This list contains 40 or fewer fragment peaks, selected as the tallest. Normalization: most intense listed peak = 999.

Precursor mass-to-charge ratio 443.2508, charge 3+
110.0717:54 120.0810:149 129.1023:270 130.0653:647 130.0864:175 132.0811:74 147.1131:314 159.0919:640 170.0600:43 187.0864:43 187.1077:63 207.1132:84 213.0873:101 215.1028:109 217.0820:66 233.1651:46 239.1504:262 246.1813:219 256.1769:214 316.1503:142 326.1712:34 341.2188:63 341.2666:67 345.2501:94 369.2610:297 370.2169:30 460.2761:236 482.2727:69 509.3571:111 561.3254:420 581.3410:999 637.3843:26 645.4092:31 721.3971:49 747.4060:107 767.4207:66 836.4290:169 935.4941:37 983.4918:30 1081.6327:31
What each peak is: 147.1131 [y1], 246.1813 [y2], 345.2501 [y3], 460.2761 [y4], 561.3254 [y5], 747.4060 [y6], 256.1769 [b2], 369.2610 [b3], 581.3410 [b5], 767.4207 [b6], 983.4918 [b8], 129.1023 [y1-H2O], 130.0864 [y1-NH3], 239.1504 [b2-NH3], 120.0810 [b2-NH3^2+], 341.2666 [a3], 187.1077 [internal-DV-CO], 213.0873 [internal-PD], 215.1028 [internal-DV], 217.0820 [internal-TD], 316.1503 [internal-TDV], 326.1712 [internal-LPD], 482.2727 [internal-RLPD], 159.0919 [W immonium]
Best match: VRLPDWTDVVK, high, 99%
Modifications: none | Formula: C61H98N16O17 | Theoretical neutral mass: 1326.7296 Da | Precursor mass error: +0.7 ppm | Matched intensity: 77% | Bond coverage: 8 of 10 | Precursor neutral mass: 1326.731 Da

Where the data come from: The sample comes from Schistosoma mansoni. Conditions of this sample: material: esophageal fragment; time: adult, 45 days after mouse infection. For digestion, trypsin was used.